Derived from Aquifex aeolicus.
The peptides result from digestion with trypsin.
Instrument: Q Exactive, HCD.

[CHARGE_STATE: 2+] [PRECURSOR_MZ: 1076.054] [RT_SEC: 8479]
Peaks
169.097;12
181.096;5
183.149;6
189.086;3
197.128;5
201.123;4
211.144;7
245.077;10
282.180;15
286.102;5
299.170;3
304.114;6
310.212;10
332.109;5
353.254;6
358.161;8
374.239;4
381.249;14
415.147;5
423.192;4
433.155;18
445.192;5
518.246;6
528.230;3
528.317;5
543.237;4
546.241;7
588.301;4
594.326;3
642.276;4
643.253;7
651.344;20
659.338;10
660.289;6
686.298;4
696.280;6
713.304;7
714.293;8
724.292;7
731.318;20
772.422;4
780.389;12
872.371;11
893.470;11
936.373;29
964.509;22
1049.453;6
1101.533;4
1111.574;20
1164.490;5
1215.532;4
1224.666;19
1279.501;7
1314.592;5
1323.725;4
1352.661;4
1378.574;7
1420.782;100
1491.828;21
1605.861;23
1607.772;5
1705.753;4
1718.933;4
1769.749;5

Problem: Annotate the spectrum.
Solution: 374.24: y3 +NLK, 594.33: y5 +GY, 651.34: y6 +G, 780.39: y7 +E, 893.47: y8 +L, 964.51: y9 +A, 1111.57: y10 +F, 1224.67: y11 +L, 1323.73: y12 +V, 1420.78: y13 +P, 1491.83: y14 +A, 1605.86: y15 +N, 1718.93: y16 +L, 189.09: b2 +TS, 304.11: b3 +D, 433.16: b4 +E, 546.24: b5 +L, 660.29: b6 +N, 731.32: b7 +A, 286.10: b3-H2O, 415.15: b4-H2O, 528.23: b5-H2O, 642.28: b6-H2O, 643.25: b6-NH3, 713.30: b7-H2O, 714.29: b7-NH3, 518.25: a5, 169.10: int AP, 197.13: int PV, 245.08: int DE, 299.17: int LNA, 310.21: int PVL, 332.11: int SDE, 358.16: int DEL, 381.25: int APVL, 445.19: int SDEL, 528.32: int PVLFA

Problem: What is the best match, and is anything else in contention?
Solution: {"TSDELNAPVLFALEGGYNLK": 0.99}

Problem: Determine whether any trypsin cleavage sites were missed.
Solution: None were missed.

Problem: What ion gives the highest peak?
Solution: m/z 1420.782: y13, the last 13 residues (PVLFALEGGYNLK), charge 1+.

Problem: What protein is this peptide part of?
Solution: Acetoin utilization protein (acuC2, O67877), residues 276 to 295.

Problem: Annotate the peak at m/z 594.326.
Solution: The signal at m/z 594.326 corresponds to y5, namely the last 5 residues (GYNLK), charge 1+.